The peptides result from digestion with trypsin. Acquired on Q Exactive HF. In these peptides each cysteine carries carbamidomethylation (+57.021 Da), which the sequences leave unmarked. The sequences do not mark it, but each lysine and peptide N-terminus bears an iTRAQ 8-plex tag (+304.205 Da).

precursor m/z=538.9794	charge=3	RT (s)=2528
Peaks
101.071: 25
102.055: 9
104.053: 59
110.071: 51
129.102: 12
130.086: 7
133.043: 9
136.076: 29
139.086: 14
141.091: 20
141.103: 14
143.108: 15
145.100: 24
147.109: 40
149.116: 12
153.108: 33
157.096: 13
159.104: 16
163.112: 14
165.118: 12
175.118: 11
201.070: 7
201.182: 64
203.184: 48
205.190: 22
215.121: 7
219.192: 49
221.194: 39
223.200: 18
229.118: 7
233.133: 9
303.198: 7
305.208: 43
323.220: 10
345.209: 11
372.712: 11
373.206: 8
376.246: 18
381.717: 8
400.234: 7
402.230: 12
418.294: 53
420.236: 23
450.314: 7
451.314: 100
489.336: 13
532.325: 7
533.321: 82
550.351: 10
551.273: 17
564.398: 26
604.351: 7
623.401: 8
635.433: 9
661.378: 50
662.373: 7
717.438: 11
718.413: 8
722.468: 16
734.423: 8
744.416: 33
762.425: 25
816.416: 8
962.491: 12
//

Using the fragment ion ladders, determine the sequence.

With m/z 538.9794 and charge 3+, the precursor has a neutral mass of 1613.916 Da.

y ladder, starting at 19.018 for water plus a proton, read from the C-terminus:
y1 451.314: +432.296 = K(+304.21)
y2 564.398: +113.084 = L/I
y3 635.433: +71.035 = A
y4 722.468: +87.035 = S
Gap between the last y ion and the whole peptide (MH+): 892.46 = unidentified residues

b series, reading in from the N-terminus, initial value a proton (1.007):
b1 418.294: +417.287 = L/I with the terminal +304.21
b2 533.321: +115.027 = D
b3 661.378: +128.057 = Q
b4 762.425: +101.047 = T

Joining the ladders at b 762.425 and y 722.468: 131.04 = M

The match is LDQTMSALK (calculated mass 1613.927 Da). Telling L from I takes more than these masses.

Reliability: almost certain, 99%
Assignments:
y1: 451.314
y2: 564.398
y3: 635.433
y4: 722.468
b1: 418.294
b2: 533.321
b3: 661.378
b4: 762.425
b4-H2O: 744.416
b6-H2O: 962.491
imm(Q): 101.071
imm(M): 104.053
tag ion: 305.208